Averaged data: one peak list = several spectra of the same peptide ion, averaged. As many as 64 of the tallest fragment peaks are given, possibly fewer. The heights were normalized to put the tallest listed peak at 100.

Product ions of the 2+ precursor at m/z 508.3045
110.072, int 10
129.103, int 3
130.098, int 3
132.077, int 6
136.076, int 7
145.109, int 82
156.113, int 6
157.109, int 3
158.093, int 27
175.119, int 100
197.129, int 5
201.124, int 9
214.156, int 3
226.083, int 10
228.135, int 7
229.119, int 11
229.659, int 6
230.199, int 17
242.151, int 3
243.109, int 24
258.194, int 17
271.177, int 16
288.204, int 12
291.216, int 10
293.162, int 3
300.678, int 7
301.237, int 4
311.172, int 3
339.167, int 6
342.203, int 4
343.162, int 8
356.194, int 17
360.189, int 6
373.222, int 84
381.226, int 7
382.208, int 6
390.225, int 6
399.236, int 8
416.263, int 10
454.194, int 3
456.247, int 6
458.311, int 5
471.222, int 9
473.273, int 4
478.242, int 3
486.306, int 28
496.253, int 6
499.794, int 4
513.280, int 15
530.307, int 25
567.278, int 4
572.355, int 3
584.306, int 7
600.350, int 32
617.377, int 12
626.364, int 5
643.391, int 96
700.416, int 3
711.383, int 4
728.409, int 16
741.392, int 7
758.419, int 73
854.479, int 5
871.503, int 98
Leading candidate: (itraq4)-LDINQLR
Estimated probability: 0.99
Alternative assignments: none close
PTMs: an iTRAQ 4-plex tag on the N-terminus
Molecular formula: C41[13C]3H78N13[15N]O13
Intensity explained: 75%
Cleavages seen: 6 of 6
Assignments:
110.072, int 10 none
129.103, int 3 none
130.098, int 3 none
132.077, int 6 none
136.076, int 7 none
145.109, int 82 intact tag
156.113, int 6 none
157.109, int 3 y1-H2O
158.093, int 27 y1-NH3
175.119, int 100 y1
197.129, int 5 none
201.124, int 9 internal DI-CO
214.156, int 3 internal QL-CO
226.083, int 10 none
228.135, int 7 internal IN
229.119, int 11 internal DI
229.659, int 6 none
230.199, int 17 a1
242.151, int 3 internal QL
243.109, int 24 internal NQ
258.194, int 17 b1
271.177, int 16 y2-NH3
288.204, int 12 y2
291.216, int 10 none
293.162, int 3 none
300.678, int 7 none
301.237, int 4 none
311.172, int 3 none
339.167, int 6 none
342.203, int 4 none
343.162, int 8 internal DIN
356.194, int 17 internal INQ
360.189, int 6 none
373.222, int 84 b2
381.226, int 7 none
382.208, int 6 none
390.225, int 6 none
399.236, int 8 y3-NH3
416.263, int 10 y3
454.194, int 3 none
456.247, int 6 none
458.311, int 5 a3
471.222, int 9 internal DINQ
473.273, int 4 none
478.242, int 3 none
486.306, int 28 b3
496.253, int 6 none
499.794, int 4 prec-NH3²⁺
513.280, int 15 y4-NH3
530.307, int 25 y4
567.278, int 4 none
572.355, int 3 a4
584.306, int 7 none
600.350, int 32 b4
617.377, int 12 none
626.364, int 5 y5-NH3
643.391, int 96 y5
700.416, int 3 a5
711.383, int 4 b5-NH3
728.409, int 16 b5
741.392, int 7 y6-NH3
758.419, int 73 y6
854.479, int 5 none
871.503, int 98 none

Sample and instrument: The origin of the sample is Plasmodium falciparum. The technique used to fragment the peptides was HCD.